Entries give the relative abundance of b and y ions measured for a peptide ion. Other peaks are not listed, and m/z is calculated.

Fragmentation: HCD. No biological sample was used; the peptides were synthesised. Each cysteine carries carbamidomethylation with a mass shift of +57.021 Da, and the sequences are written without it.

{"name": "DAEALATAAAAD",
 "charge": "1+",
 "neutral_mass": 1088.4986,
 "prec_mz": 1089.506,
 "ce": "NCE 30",
 "peaks": [[885.431,14,"b10"],[814.394,50,"b9"],[743.357,38,"b8"],[672.320,31,"b7"],[571.272,72,"b6"],[519.241,8,"y6"],[500.235,69,"b5"],[387.151,100,"b4"],[316.114,39,"b3"],[187.071,14,"b2"]]}

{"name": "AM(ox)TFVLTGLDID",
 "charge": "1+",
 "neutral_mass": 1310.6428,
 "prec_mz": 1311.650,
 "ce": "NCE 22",
 "peaks": [[1178.613,100,"b11"],[1065.529,98,"b10"],[950.502,76,"b9"],[845.461,20,"y8"],[837.417,30,"b8"],[780.396,44,"b7"],[746.393,58,"y7"],[679.348,51,"b6"],[633.309,34,"y6"],[566.264,23,"b5"]]}

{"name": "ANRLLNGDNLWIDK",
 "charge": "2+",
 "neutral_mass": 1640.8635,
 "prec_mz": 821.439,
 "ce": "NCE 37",
 "peaks": [[1380.738,8,"b12"],[1267.654,46,"b11"],[1081.575,74,"b10"],[968.491,100,"b9"],[854.448,89,"b8"],[682.399,10,"b6"],[568.357,15,"b5"],[561.303,12,"y4"],[541.291,9,"b10 2+"],[484.749,12,"b9 2+"],[455.272,8,"b4"],[375.224,33,"y3"],[342.188,16,"b3"],[262.140,85,"y2"],[186.087,4,"b2"],[147.113,53,"y1"]]}

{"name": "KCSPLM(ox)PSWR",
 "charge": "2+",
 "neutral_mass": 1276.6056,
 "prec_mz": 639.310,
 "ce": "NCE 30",
 "peaks": [[1149.518,63,"y9"],[989.487,100,"y8"],[902.455,75,"y7"],[805.403,10,"y6"],[733.337,11,"b6"],[692.318,14,"y5"],[575.263,12,"y9 2+"],[552.254,2,"b9 2+"],[545.283,59,"y4"],[495.247,11,"y8 2+"],[451.731,20,"y7 2+"],[376.165,25,"b3"],[289.133,38,"b2"],[175.119,20,"y1"]]}

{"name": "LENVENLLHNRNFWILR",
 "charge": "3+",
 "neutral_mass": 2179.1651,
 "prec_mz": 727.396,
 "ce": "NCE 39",
 "peaks": [[1034.048,20,"y16 2+"],[969.526,55,"y15 2+"],[912.505,22,"y14 2+"],[862.971,73,"y13 2+"],[848.478,15,"y6"],[798.450,42,"y12 2+"],[741.428,22,"y11 2+"],[734.435,7,"y5"],[684.886,25,"y10 2+"],[628.344,31,"y9 2+"],[587.366,8,"y4"],[559.815,12,"y8 2+"],[502.793,4,"y7 2+"],[401.287,7,"y3"],[357.177,45,"b3"],[288.203,18,"y2"],[243.134,69,"b2"],[175.119,100,"y1"]]}

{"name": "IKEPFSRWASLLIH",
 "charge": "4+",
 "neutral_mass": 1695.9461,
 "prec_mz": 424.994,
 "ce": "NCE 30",
 "peaks": [[728.391,3,"y12 2+"],[663.870,11,"y11 2+"],[658.362,3,"b11 2+"],[615.350,4,"b5"],[601.819,11,"b10 2+"],[582.361,4,"y5"],[558.303,7,"b9 2+"],[541.809,22,"y9 2+"],[528.628,3,"y13 3+"],[522.785,4,"b8 2+"],[498.293,2,"y8 2+"],[495.329,9,"y4"],[468.282,2,"b4"],[442.915,3,"y11 3+"],[429.745,2,"b7 2+"],[401.549,2,"b10 3+"],[382.245,30,"y3"],[371.229,16,"b3"],[269.161,28,"y2"],[248.168,2,"y4 2+"],[242.186,13,"b2"],[191.626,3,"y3 2+"],[156.077,100,"y1"]]}

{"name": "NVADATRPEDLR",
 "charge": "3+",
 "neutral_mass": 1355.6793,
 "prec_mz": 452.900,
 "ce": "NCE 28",
 "peaks": [[629.325,5,"y5"],[621.826,4,"y11 2+"],[572.291,100,"y10 2+"],[536.773,19,"y9 2+"],[479.259,19,"y8 2+"],[443.741,6,"y7 2+"],[393.217,2,"y6 2+"],[288.203,67,"y2"],[285.156,2,"b3"],[214.119,11,"b2"],[175.119,3,"y1"]]}

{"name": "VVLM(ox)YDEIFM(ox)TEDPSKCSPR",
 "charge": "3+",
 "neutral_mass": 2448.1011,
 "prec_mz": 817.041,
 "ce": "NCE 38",
 "peaks": [[1470.635,2,"y12"],[1323.567,3,"y11"],[1176.531,15,"y10"],[1075.484,7,"y9"],[946.441,12,"y8"],[831.414,100,"y7"],[735.821,3,"y12 2+"],[734.361,8,"y6"],[662.287,1,"y11 2+"],[647.329,6,"y5"],[588.769,1,"y10 2+"],[519.234,12,"y4"],[459.264,1,"b4"],[416.211,11,"y7 2+"],[359.204,7,"y3"],[312.228,7,"b3"],[272.172,7,"y2"],[199.144,31,"b2"],[175.119,7,"y1"]]}

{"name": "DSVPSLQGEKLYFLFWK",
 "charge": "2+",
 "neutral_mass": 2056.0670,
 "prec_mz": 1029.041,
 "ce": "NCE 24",
 "peaks": [[1755.947,2,"y14"],[1724.889,2,"b15"],[1458.778,3,"y11"],[1330.719,5,"y10"],[1317.668,3,"b12"],[1154.605,2,"b11"],[1144.655,3,"y8"],[1016.560,3,"y7"],[971.527,22,"y16 2+"],[955.988,4,"b16 2+"],[928.011,6,"y15 2+"],[913.426,2,"b9"],[903.476,3,"y6"],[878.477,100,"y14 2+"],[862.948,2,"b15 2+"],[789.414,2,"b14 2+"],[786.435,2,"y12 2+"],[740.413,3,"y5"],[727.362,3,"b7"],[599.304,2,"b6"],[593.345,3,"y4"],[480.261,8,"y3"],[333.192,11,"y2"],[302.135,2,"b3"],[147.113,2,"y1"]]}

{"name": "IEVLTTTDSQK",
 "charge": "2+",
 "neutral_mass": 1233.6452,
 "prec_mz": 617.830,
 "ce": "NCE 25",
 "peaks": [[1121.568,14,"y10"],[992.526,93,"y9"],[893.457,70,"y8"],[780.373,80,"y7"],[679.326,30,"y6"],[578.278,10,"y5"],[561.288,2,"y10 2+"],[556.334,4,"b5"],[496.767,6,"y9 2+"],[477.230,5,"y4"],[455.286,10,"b4"],[447.232,1,"y8 2+"],[362.203,4,"y3"],[342.202,52,"b3"],[243.134,100,"b2"],[147.113,2,"y1"]]}

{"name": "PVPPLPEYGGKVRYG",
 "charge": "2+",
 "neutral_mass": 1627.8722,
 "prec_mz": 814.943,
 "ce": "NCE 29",
 "peaks": [[1432.758,2,"y13"],[1335.706,3,"y12"],[1125.569,7,"y10"],[716.883,100,"y13 2+"],[668.356,3,"y12 2+"],[619.830,1,"y11 2+"],[563.288,4,"y10 2+"],[197.128,3,"b2"]]}

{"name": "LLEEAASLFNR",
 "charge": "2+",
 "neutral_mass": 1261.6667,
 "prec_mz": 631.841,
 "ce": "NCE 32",
 "peaks": [[1149.590,9,"y10"],[1036.506,100,"y9"],[907.463,60,"y8"],[778.421,68,"y7"],[707.383,68,"y6"],[636.346,63,"y5"],[627.335,2,"b6"],[556.298,4,"b5"],[549.314,20,"y4"],[518.757,1,"y9 2+"],[485.261,6,"b4"],[454.235,1,"y8 2+"],[436.230,27,"y3"],[356.218,16,"b3"],[289.162,10,"y2"],[227.175,65,"b2"],[175.119,8,"y1"]]}

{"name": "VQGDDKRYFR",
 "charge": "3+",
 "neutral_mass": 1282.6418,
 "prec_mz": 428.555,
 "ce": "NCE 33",
 "peaks": [[592.794,46,"y9 2+"],[528.765,69,"y8 2+"],[500.254,3,"y7 2+"],[485.251,9,"y3"],[442.741,29,"y6 2+"],[385.227,100,"y5 2+"],[322.187,2,"y2"],[228.134,5,"b2"],[175.119,26,"y1"]]}

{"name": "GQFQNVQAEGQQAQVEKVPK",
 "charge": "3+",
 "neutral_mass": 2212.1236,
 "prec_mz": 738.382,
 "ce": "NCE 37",
 "peaks": [[1539.812,2,"y14"],[1411.754,6,"y13"],[1340.717,6,"y12"],[1211.674,8,"y11"],[1154.653,2,"y10"],[1026.594,6,"y9"],[898.536,10,"y8"],[876.966,3,"y16 2+"],[827.499,6,"y7"],[819.944,2,"y15 2+"],[802.384,1,"b7"],[770.410,4,"y14 2+"],[706.381,5,"y13 2+"],[699.440,8,"y6"],[674.326,2,"b6"],[670.862,2,"y12 2+"],[606.341,4,"y11 2+"],[600.372,10,"y5"],[575.257,2,"b5"],[471.329,9,"y4"],[343.234,13,"y3"],[333.156,13,"b3"],[244.166,100,"y2"],[186.087,77,"b2"],[147.113,11,"y1"]]}